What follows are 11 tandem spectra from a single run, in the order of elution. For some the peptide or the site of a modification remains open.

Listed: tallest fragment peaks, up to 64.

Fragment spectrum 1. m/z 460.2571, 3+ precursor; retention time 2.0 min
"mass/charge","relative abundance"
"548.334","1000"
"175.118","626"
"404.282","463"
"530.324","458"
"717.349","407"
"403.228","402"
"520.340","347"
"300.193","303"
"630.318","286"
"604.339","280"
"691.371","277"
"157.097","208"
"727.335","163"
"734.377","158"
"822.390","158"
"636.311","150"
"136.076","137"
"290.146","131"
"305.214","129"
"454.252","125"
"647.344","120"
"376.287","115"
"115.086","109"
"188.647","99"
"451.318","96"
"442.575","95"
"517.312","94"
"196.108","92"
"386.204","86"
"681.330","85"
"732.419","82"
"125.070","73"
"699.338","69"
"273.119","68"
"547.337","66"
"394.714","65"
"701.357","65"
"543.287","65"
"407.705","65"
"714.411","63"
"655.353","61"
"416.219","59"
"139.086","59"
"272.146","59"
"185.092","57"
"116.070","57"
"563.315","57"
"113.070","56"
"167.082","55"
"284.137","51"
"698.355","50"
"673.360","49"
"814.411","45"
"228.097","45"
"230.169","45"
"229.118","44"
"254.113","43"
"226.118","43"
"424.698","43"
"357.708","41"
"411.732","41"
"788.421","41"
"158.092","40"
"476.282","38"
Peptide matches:
#1 (tmtpro)-VGSPSSR(cit)IDR - high, 90%
Error: -3.1 ppm
Backbone bonds with an ion: 7 of 9
Source protein: Acylphosphatase-2 (ACYP2, P14621)
Position in protein: 69-78
Peak labels: y1 +R = 175.118; y2 +D = 290.146; y3 +I = 403.228; y5 +SR(cit) = 647.344; y6 +S = 734.377; y7++ +P = 416.219; b1 +(tmtpro)-V = 404.282; b3 +GS = 548.334; b5 +PS = 732.419; y1-NH3 = 158.092; y2-NH3 = 273.119; y3-NH3 = 386.204; y4-NH3 = 543.287; y4-NH3++ = 272.146; y5-NH3 = 630.318; y6-NH3 = 717.349; y7-NH3 = 814.411; y7-NH3++ = 407.705; b3-H2O = 530.324; b5-H2O = 714.411; a1 = 376.287; a3 = 520.340; p-H2O+++ = 454.252; internal SP-CO = 157.097; internal SP-H2O = 167.082; internal SP = 185.092; internal ID = 229.118; whole tag = 305.214

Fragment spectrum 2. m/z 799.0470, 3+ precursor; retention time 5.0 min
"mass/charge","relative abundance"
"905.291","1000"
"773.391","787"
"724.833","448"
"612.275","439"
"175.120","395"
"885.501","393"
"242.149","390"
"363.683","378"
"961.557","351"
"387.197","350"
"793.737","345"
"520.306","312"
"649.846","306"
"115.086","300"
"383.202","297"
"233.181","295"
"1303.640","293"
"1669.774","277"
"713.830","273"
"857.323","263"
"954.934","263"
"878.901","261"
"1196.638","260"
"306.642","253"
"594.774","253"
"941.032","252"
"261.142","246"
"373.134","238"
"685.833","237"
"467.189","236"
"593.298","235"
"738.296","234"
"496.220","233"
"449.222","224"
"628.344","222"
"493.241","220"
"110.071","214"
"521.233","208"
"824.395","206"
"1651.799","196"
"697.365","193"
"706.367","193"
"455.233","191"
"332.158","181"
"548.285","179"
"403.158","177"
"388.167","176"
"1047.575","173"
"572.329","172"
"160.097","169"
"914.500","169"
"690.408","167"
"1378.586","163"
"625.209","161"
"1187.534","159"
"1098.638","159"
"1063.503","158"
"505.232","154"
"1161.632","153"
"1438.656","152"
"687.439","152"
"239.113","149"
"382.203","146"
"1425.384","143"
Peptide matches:
#1 (tmtpro)-M(ox)C(cam)PQLQQYEMHGPEGLR via the M+1 peak - very low, 35%
#2 anything else - moderate, 65%
Peak labels: y1 +R = 175.120; y6 = 628.344; y7++ +H = 383.202; y10++ +YEM = 594.774; b2 +(tmtpro)-M(ox)C(cam) = 612.275; y12-H2O++ = 713.830; b4-CH4SO = 773.391; imm H = 110.071

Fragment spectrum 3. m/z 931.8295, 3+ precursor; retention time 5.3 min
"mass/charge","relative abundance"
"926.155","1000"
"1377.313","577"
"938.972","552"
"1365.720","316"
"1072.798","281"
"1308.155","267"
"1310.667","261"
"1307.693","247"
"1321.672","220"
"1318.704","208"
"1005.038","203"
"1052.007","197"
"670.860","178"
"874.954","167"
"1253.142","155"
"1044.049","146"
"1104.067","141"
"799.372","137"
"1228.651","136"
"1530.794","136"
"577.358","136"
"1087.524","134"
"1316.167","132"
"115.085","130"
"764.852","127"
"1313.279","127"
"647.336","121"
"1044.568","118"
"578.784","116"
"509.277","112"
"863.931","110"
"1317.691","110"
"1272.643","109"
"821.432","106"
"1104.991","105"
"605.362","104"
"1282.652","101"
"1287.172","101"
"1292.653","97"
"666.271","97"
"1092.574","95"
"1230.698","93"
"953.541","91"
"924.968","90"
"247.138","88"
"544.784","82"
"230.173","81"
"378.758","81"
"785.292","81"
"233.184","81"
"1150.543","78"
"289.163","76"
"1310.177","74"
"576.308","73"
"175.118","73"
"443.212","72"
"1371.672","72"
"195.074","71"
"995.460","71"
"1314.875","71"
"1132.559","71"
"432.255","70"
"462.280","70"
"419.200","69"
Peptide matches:
#1 QK(tmtpro)LQDETNLRLEAENNLAAYR - low, 60%
#2 anything else - low, 40%
Peak labels: y1 +R = 175.118; y7 = 821.432; y10 +EAE = 1150.543; y16++ = 938.972; b15++ = 1044.049; b19++ = 1228.651; b20++ +Y = 1310.177; y5-NH3 = 576.308; y18-NH3++ = 1052.007; p-NH3+++ = 926.155; internal LEAE = 443.212

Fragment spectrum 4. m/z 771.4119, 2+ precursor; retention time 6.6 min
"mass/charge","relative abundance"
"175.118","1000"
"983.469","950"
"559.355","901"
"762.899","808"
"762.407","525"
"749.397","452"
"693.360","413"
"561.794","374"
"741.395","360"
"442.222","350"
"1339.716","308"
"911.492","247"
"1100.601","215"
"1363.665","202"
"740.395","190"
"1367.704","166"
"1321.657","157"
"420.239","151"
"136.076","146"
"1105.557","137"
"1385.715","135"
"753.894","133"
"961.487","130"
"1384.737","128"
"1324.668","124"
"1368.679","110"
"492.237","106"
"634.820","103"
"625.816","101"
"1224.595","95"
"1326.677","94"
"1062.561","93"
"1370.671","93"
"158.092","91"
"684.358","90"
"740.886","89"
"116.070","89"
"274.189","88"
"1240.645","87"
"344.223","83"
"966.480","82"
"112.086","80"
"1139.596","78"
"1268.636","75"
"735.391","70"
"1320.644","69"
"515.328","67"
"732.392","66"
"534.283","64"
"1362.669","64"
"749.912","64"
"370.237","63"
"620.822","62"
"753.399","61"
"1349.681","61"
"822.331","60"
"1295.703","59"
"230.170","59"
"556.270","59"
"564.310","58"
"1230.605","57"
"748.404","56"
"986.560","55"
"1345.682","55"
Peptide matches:
#1 (tmtpro)-DNLAQDLATVR, carrying a sodium ion in place of a proton (+21.982 Da) at an undetermined site - high, 90%
Source protein: Glial fibrillary acidic protein (GFAP, P14136)
Position in protein: 142-152
Peak labels: y1 +R = 175.118; y2 +V = 274.189; y5 +LAT = 559.355; y9 = 986.560; y10 +N = 1100.601; b1 +(tmtpro)-D(na) = 442.222; b2 +N = 556.270; b6 = 983.469; b9 +LAT = 1268.636; b10 +V = 1367.704; y1-NH3 = 158.092; a9 = 1240.645; a10 = 1339.716; p-H2O++ = 762.407; p-NH3++ = 762.899; imm R-NH3 = 112.086

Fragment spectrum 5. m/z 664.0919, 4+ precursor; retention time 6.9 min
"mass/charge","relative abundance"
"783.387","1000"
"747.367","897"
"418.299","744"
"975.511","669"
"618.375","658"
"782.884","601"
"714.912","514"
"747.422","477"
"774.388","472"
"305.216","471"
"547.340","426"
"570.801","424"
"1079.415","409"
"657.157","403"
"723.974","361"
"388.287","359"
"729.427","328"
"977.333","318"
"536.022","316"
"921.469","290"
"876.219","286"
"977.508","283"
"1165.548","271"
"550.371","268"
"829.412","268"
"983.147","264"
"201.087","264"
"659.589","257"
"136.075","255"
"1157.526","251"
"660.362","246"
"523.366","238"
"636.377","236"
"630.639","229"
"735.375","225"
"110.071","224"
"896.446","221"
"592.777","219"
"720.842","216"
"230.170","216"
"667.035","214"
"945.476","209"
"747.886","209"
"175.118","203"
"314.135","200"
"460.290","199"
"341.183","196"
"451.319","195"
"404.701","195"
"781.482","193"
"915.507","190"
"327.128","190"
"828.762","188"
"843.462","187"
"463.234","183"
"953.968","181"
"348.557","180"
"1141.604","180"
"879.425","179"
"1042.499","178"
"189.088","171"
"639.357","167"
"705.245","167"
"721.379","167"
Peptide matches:
#1 (tmtpro)-LEAENNLAAYRQEADEATLAR via the M+1 peak - very high, 99%
Backbone bonds with an ion: 11 of 20
Source protein: Glial fibrillary acidic protein (GFAP, P14136)
Position in protein: 163-183
Peak labels: y1 +R = 175.118; y4 +TLA = 460.290; y6 +EA = 660.362; y13++ = 747.367; y14++ +A = 782.884; y16++ +NL = 896.446; b1 +(tmtpro)-L = 418.299; b2 +E = 547.340; b3 +A = 618.375; b4 +E = 747.422; b6 +NN = 975.511; y8-NH3 = 829.412; b5-H2O = 843.462; b8-H2O = 1141.604; p-NH3++++ = 659.589; imm Y = 136.075; y14++ M+1 = 783.387

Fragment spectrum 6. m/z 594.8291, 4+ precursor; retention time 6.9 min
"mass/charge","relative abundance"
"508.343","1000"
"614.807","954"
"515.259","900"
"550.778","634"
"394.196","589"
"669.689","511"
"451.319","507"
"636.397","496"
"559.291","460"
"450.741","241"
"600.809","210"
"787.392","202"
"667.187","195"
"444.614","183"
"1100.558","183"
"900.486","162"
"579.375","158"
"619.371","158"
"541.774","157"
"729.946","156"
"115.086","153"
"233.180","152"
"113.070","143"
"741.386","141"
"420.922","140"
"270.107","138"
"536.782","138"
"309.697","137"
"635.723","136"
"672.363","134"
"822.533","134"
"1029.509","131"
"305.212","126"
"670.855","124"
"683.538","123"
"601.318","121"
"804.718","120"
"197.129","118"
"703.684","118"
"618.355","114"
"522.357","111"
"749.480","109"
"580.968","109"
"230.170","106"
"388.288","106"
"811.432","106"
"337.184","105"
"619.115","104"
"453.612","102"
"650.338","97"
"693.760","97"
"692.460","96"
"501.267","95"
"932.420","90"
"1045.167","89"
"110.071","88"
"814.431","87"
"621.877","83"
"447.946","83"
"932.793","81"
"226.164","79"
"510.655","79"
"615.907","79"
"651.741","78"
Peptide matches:
#1 (tmtpro)-THEDIEAQ(deam)IREIQGK(tmtpro) - moderate, 70%
#2 (tmtpro)-THEDIEAQIREIQGK(tmtpro) via the M+1 peak - very low, 15%
#3 anything else - very low, 15%
Deamidation and a 13C precursor both add about 1 Da.
Source protein: Splicing factor 3B subunit 1 (SF3B1, O75533)
Position in protein: 7-21
Peak labels for the leading candidate: y1 +K(tmtpro) = 451.319; y1++ = 226.164; y2 +G = 508.343; y3 +Q = 636.397; y4 +I = 749.480; b3 +(tmtpro)-THE = 672.363; b4 +D = 787.392; b4++ = 394.196; b5 +I = 900.486; b5++ = 450.741; b6 +E = 1029.509; b6++ = 515.259; b7 +A = 1100.558; b7++ = 550.778; b11++ = 814.431; b12+++ +I = 580.968; y3-NH3 = 619.371; b7-H2O++ = 541.774; b10-NH3++ = 741.386; imm H = 110.071; whole tag = 305.212

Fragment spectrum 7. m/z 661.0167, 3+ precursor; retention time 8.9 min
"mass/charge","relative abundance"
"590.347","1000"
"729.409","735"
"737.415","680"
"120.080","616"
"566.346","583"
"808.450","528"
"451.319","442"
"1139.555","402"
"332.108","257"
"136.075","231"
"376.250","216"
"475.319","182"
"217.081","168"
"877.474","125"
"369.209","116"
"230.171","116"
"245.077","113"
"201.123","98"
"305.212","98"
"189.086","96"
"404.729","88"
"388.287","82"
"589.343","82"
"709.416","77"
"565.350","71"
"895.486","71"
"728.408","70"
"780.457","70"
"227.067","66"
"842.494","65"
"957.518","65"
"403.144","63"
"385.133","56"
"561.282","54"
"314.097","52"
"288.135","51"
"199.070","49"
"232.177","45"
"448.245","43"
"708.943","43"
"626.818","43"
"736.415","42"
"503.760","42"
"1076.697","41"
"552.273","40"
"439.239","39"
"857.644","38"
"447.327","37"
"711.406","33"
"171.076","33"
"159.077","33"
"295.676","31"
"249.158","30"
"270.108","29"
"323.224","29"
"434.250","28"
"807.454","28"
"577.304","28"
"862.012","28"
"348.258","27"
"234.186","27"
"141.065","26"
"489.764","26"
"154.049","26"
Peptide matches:
#1 (tmtpro)-AVDFASEDIYDK(tmtpro) - very high, 99%
Error: -2.7 ppm
Backbone bonds with an ion: 11 of 11
Source protein: Very-long-chain 3-oxoacyl-CoA reductase (HSD17B12, Q53GQ0)
Position in protein: 106-117
Peak labels: y1 +K(tmtpro) = 451.319; y2 +D = 566.346; y3 +Y = 729.409; y4 +I = 842.494; y5 +D = 957.518; b1 +(tmtpro)-A = 376.250; b2 +V = 475.319; b3 +D = 590.347; b4 +F = 737.415; b5 +A = 808.450; b6 +S = 895.486; b8 +ED = 1139.555; b6-H2O = 877.474; a1 = 348.258; a2 = 447.327; a4 = 709.416; a5 = 780.457; internal AS-H2O = 141.065; internal AS = 159.077; internal SE-CO = 189.086; internal SE-H2O = 199.070; internal SE = 217.081; internal ED-H2O = 227.067; internal ED = 245.077; internal SED-H2O = 314.097; internal SED = 332.108; internal ASED = 403.144; imm F = 120.080; imm Y = 136.075; whole tag = 305.212

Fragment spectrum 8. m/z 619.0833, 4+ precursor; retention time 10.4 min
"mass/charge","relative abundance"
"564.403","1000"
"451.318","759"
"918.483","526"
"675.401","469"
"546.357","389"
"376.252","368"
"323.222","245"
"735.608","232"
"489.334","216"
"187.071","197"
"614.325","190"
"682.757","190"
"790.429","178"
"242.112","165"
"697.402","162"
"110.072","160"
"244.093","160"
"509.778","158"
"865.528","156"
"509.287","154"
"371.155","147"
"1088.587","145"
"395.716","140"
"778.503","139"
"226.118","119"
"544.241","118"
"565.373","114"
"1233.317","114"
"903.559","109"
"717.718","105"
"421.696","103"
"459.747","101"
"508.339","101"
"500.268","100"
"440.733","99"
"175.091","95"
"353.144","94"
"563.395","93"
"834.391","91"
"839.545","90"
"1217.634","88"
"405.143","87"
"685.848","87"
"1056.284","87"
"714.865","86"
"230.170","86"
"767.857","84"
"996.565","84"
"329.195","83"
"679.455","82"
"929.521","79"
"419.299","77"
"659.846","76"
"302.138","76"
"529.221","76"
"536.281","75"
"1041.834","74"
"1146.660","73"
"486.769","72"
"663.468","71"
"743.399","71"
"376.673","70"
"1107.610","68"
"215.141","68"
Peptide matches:
#1 (tmtpro)-ALGEDQVAETSAMSDVLK(tmtpro) via the M+1 peak - very high, 99%
Backbone bonds with an ion: 14 of 17
Source protein: C2 domain-containing protein 2 (C2CD2, Q9Y426)
Position in protein: 196-213
Peak labels: y1 +K(tmtpro) = 451.318; y2 +L = 564.403; y3 +V = 663.468; y4 +D = 778.503; y5 +S = 865.528; y6 +M = 996.565; b1 +(tmtpro)-A = 376.252; b2 +L = 489.334; b3 +G = 546.357; b4 +E = 675.401; b5 +D = 790.429; b6 +Q = 918.483; b8 +VA = 1088.587; b9 +E = 1217.634; p-H2O++++ = 614.325; internal GE = 187.071; internal DQ = 244.093; internal AMSD = 405.143

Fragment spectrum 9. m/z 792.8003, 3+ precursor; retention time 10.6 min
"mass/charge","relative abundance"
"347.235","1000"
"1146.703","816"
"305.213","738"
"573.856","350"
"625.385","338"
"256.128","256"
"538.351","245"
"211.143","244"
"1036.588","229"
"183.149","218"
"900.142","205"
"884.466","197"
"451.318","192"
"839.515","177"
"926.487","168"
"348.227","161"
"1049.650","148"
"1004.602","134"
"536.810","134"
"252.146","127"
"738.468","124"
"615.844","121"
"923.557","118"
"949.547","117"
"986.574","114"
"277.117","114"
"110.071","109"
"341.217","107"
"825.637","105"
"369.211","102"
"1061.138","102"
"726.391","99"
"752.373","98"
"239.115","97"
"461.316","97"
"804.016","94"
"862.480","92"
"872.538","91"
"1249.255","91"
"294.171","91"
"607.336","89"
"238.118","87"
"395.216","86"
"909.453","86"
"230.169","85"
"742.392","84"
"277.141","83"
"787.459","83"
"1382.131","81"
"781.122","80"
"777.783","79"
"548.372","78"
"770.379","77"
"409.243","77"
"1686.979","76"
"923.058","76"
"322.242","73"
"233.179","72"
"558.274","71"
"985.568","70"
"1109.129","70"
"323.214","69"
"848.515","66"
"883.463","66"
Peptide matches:
#1 (tmtpro)-TGPLYTHRPPITISSK(tmtpro) - high, 90%
Error: -1.3 ppm
Backbone bonds with an ion: 7 of 15
Source protein: Neurofilament medium polypeptide (NEFM, P07197)
Position in protein: 420-435
Peak labels: y1 +K(tmtpro) = 451.318; y2 +S = 538.351; y3 +S = 625.385; y4 +I = 738.468; y5 +T = 839.515; y7 +PI = 1049.650; y8 +P = 1146.703; y8++ = 573.856; b8++ = 615.844; b8-NH3++ = 607.336; internal THR = 395.216; internal PPIT = 409.243; internal YTHR = 558.274; imm H = 110.071; whole tag = 305.213

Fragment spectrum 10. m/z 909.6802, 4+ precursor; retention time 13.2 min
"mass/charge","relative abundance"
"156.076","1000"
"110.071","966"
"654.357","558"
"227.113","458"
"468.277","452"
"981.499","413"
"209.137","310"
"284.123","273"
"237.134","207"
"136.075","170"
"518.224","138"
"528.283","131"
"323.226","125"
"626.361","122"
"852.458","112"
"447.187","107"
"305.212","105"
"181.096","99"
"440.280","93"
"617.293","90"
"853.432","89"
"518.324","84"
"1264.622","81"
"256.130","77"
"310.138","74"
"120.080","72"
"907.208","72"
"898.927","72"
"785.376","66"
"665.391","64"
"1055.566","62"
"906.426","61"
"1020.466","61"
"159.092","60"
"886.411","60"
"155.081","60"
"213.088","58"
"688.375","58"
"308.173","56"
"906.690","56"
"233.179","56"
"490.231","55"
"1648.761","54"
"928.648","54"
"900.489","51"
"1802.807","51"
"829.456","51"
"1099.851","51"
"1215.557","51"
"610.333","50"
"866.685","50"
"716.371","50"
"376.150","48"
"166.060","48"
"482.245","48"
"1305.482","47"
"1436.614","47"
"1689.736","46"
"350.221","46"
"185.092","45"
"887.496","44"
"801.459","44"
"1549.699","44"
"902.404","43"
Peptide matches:
#1 (tmtpro)-YWPTEPGEYAVHVIC(cam)DDEDIRDSPFIAH - high, 90%
Error: -2.3 ppm
Backbone bonds with an ion: 10 of 27
Source protein: Filamin-C (FLNC, Q14315)
Position in protein: 630-657
Peak labels: y1 +H = 156.076; y2 +A = 227.113; y9 = 1055.566; y9++ = 528.283; y15 = 1802.807; b1 +(tmtpro)-Y = 468.277; b2 +W = 654.357; b4 +PT = 852.458; b5 +E = 981.499; b8 +PGE = 1264.622; b25++ = 1648.761; a1 = 440.280; a2 = 626.361; internal PG = 155.081; internal SP = 185.092; internal VH-CO = 209.137; internal VH = 237.134; internal EPG = 284.123; internal AVH = 308.173; internal HVI = 350.221; internal PGEY = 447.187; internal PGEYA = 518.224; internal PGEYAV = 617.293; imm H = 110.071; imm F = 120.080; imm Y = 136.075; imm W = 159.092; whole tag = 305.212

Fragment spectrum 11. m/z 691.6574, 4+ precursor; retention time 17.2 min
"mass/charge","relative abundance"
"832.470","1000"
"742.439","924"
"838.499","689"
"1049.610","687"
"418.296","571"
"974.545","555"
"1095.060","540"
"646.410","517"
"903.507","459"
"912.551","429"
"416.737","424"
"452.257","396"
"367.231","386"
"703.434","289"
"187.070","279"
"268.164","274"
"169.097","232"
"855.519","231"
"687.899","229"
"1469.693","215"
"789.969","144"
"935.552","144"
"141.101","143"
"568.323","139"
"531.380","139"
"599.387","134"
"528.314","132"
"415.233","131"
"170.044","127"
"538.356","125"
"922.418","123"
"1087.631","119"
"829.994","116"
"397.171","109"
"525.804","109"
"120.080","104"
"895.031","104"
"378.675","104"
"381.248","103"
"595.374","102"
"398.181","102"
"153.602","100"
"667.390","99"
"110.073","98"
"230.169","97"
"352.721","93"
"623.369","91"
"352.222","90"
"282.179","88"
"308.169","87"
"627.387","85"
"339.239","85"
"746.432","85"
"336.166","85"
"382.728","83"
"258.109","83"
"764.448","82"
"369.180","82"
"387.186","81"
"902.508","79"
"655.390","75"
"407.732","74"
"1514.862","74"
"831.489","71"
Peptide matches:
#1 (tmtpro)-LLDGEAALPAVVFLHGLFGSK(tmtpro) via the M+1 peak - very high, 99%
Backbone bonds with an ion: 16 of 20
Source protein: sn-1-specific diacylglycerol lipase ABHD11 (ABHD11, Q8NFV4)
Position in protein: 50-70
Peak labels: y2 +SK(tmtpro) = 538.356; y3 +G = 595.374; y4 +F = 742.439; y5 +L = 855.519; y6 +G = 912.551; y7 +H = 1049.610; y9++ +FL = 655.390; y12++ +AVV = 789.969; y13++ +P = 838.499; y14++ +L = 895.031; b1 +(tmtpro)-L = 418.296; b2 +L = 531.380; b3 +D = 646.410; b4 +G = 703.434; b5 +E = 832.470; b6 +A = 903.507; b7 +A = 974.545; b8 +L = 1087.631; y13-NH3++ = 829.994; internal PA-CO = 141.101; internal PA = 169.097; internal GE = 187.070; internal GEA = 258.109; internal PAV = 268.164; internal ALP = 282.179; internal LHG = 308.169; internal PAVV = 367.231; internal LPAV = 381.248; internal PAVVFL = 627.387; imm H = 110.073; imm F = 120.080

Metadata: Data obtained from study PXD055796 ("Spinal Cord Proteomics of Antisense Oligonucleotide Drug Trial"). In terms of species, the sample is from Homo sapiens. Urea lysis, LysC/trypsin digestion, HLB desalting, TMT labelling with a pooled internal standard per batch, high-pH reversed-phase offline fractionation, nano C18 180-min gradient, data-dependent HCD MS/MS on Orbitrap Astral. Recorded for this sample: run type: fraction series; material: spinal cord tissue; extract: high-pH reversed-phase peptide fraction; fraction: 60. Enzymatic digestion was performed using trypsin. The instrument was Orbitrap Astral, and the fragmentation method was HCD.